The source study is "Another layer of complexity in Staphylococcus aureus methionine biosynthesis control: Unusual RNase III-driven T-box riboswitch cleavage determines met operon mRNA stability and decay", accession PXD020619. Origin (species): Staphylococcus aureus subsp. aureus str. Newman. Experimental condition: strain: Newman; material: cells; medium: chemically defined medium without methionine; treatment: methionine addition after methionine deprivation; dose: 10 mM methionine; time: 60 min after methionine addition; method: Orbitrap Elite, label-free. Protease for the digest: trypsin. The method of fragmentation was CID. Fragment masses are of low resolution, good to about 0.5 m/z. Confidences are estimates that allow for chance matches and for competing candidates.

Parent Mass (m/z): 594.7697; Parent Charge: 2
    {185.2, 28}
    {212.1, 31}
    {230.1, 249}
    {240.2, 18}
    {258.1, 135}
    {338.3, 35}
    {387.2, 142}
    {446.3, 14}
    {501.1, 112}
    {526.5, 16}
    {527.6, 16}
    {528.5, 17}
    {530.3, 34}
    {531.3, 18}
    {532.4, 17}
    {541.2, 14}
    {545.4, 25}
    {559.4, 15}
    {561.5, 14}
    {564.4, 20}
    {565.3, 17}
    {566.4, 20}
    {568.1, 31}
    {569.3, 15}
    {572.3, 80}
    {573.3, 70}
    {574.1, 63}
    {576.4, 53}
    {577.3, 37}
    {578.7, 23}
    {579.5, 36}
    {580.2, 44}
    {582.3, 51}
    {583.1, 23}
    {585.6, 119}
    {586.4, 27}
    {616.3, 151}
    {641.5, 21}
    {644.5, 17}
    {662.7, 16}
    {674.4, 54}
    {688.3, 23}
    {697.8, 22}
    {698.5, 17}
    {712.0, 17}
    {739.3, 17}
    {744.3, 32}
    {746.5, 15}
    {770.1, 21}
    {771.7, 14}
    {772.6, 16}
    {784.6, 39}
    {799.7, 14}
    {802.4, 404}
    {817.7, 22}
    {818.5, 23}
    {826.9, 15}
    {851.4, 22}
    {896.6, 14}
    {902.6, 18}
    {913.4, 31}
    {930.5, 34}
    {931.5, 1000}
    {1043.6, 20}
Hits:
  (+57.02)-SIEWDYYR, 0.65
Assignments: a2 230.1 | b2 258.1 | y2 338.3 | b3 387.2 | y3 501.1 | a4 545.4 | b4 573.3 | parent-H2O^2 585.6 | y4 616.3 | b5 688.3 | y5 802.4 | b6 851.4 | y6-H2O 913.4 | y6 931.5